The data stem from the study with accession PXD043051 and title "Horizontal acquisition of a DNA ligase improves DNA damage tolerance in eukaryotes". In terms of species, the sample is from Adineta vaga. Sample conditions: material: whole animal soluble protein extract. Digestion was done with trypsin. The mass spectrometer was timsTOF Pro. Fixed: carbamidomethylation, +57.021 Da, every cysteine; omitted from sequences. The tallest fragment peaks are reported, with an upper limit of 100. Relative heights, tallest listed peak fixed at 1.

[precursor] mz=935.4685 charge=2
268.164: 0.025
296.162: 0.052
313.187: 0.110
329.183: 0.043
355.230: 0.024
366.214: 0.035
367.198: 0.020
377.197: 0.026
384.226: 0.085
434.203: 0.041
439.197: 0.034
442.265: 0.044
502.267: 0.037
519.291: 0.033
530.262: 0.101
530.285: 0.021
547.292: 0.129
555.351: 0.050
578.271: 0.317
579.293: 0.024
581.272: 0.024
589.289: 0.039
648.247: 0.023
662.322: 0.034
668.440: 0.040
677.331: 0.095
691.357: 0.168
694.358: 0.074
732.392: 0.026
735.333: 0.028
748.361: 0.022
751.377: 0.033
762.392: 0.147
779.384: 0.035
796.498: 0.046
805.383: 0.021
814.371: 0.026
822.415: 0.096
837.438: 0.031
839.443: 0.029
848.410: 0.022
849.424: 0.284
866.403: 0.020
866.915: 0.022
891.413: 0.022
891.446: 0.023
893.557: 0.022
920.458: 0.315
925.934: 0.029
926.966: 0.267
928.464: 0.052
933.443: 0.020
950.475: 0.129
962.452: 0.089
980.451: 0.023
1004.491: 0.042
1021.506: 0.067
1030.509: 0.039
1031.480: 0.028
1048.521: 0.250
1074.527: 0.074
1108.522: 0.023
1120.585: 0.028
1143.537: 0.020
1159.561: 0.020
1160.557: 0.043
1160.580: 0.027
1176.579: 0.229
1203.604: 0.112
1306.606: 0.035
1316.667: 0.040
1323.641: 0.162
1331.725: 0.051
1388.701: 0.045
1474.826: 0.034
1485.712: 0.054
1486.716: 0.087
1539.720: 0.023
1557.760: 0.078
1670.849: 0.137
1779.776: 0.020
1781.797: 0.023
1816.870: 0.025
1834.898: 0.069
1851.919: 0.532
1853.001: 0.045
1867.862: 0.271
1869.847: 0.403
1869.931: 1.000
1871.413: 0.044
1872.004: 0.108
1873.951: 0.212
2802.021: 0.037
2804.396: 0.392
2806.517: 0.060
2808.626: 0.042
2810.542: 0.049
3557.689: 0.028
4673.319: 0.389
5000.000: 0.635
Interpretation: QAIAYFQQASAISNAMR
ID confidence: 0.99
Modifications: none
Chemical formula: C81H128N24O25S
Theoretical neutral mass: 1868.9203 Da
Error: +1.1 ppm
Precursor neutral mass: 1868.922 Da
Order taken from the database: Q1-A2, S13-N14, A15-R17
Fragment assignments: 296.16 [b(3)-17]; 313.19 [b(3)]; 366.21 [b(4)-18]; 367.20 [b(4)-17]; 377.20 [y(3)]; 384.23 [b(4)]; 439.20 [internal YFQ]; 519.29 [a(5)]; 530.26 [b(5)-17]; 547.29 [b(5)]; 578.27 [y(5)]; 662.32 [y(12)^2]; 677.33 [b(6)-17]; 691.36 [y(6)]; 694.36 [b(6)]; 735.33 [y(13)-17^2]; 762.39 [y(7)]; 779.38 [y(14)^2]; 805.38 [b(7)-17]; 822.42 [b(7)]; 849.42 [y(8)]; 920.46 [y(9)]; 926.97 [precursor-17^2]; 933.44 [b(8)-17]; 950.48 [b(8)]; 1004.49 [b(9)-17]; 1021.51 [b(9)]; 1030.51 [y(10)-18]; 1031.48 [y(10)-17]; 1048.52 [y(10)]; 1108.52 [b(10)]; 1159.56 [y(11)-17]; 1176.58 [y(11)]; 1306.61 [y(12)-17]; 1323.64 [y(12)]; 1486.72 [y(13)]; 1539.72 [y(14)-18]; 1557.76 [y(14)]; 1670.85 [y(15)]; 1869.93 [precursor]